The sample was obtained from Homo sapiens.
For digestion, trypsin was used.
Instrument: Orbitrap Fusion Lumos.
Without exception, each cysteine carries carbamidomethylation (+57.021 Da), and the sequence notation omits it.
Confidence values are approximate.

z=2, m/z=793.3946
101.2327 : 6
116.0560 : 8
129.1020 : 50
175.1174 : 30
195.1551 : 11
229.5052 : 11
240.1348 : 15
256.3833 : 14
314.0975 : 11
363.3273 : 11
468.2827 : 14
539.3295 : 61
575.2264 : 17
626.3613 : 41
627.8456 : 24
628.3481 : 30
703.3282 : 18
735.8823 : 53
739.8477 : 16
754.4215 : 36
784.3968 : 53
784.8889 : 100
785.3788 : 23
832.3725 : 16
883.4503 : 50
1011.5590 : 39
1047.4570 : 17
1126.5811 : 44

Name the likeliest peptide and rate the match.
DSEKN[Deamidated]KEQSPPGLR (99%)

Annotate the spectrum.
175.12 y1+, 314.10 b3-H2O+, 539.33 y5+, 575.23 b5+, 626.36 y6+, 627.85 y11++, 628.35 y11++ iso1, 703.33 b6+, 735.88 y13++, 754.42 y7+, 784.40 precursor-H2O++, 784.89 precursor-NH3++, 832.37 b7+, 883.45 y8+, 1011.56 y9+, 1047.46 b9+, 1126.58 y10+